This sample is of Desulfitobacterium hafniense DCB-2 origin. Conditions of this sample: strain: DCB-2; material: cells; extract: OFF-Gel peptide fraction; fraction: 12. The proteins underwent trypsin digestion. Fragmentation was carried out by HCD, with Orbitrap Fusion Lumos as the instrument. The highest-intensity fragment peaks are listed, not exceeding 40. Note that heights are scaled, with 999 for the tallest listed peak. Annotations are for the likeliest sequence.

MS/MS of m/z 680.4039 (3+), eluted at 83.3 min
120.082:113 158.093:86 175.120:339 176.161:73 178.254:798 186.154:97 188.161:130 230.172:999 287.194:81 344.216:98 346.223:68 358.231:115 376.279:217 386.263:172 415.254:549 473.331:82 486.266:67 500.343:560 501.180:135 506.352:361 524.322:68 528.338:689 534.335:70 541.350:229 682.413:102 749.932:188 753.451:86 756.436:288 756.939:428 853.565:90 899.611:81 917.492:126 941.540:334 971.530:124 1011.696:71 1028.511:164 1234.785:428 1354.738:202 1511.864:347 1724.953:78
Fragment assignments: {"175.120": "y1+", "541.350": "y5+", "1011.696": "y7+", "506.352": "y7++", "1511.864": "y12+", "756.436": "y12++", "287.194": "b1+", "358.231": "b2+", "415.254": "b3+", "528.338": "b4+", "682.413": "b6+", "753.451": "b7+", "1028.511": "b9+", "749.932": "b11++", "158.093": "y1-NH3+", "524.322": "y5-NH3+", "500.343": "a4+", "501.180": "int PGAC[Carbamidomethyl]D", "230.172": "intact tag", "756.939": "y12++ isotope"}
Likeliest peptide: [TMT6plex]-GAGIPGAC[Carbamidomethyl]DIK[TMT6plex]PIGVR
Estimated confidence: 99%
Also possible: n/a
Calculated monoisotopic mass: 2038.1763 Da | Bond coverage: 9 of 15 | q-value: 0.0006 | Protein's organism: Desulfitobacterium hafniense